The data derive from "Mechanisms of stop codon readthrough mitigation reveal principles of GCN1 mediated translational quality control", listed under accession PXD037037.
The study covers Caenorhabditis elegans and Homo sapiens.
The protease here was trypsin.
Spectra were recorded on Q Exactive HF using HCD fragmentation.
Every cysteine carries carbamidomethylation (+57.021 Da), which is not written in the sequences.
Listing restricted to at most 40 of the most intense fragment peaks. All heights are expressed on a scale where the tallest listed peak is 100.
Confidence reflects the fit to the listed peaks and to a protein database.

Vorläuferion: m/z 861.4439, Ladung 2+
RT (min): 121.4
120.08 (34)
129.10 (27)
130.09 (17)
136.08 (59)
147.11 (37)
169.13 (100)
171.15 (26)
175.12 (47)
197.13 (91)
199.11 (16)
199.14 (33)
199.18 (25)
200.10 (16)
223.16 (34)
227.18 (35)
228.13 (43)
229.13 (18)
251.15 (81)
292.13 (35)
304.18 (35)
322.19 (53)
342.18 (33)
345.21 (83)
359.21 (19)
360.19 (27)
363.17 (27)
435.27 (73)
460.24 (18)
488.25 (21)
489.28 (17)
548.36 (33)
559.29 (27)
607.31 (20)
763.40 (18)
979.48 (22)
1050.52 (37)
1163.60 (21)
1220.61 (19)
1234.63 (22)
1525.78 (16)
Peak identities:
  120.08 F immonium
  129.10 y1-H2O
  130.09 y1-NH3
  136.08 Y immonium
  147.11 y1
  169.13 a2
  197.13 b2
  199.11 PT internal
  200.10 QA internal
  292.13 YQ internal
  342.18 b3-H2O
  345.21 y3
  360.19 b3
  363.17 YQA internal
  460.24 y4
  488.25 b4
  559.29 b5
  607.31 y5
  763.40 y7
  979.48 y9
  1050.52 y10
  1163.60 y11
  1234.63 y12
  1525.78 y14
Suggested sequence: PVYQAIASEGVFDPTK [0.99]
Modified residues: none | Elemental formula: C79H120N18O25 | Error: +3.5 ppm | Intensity explained: 58% | Bonds covered: 11 of 15 | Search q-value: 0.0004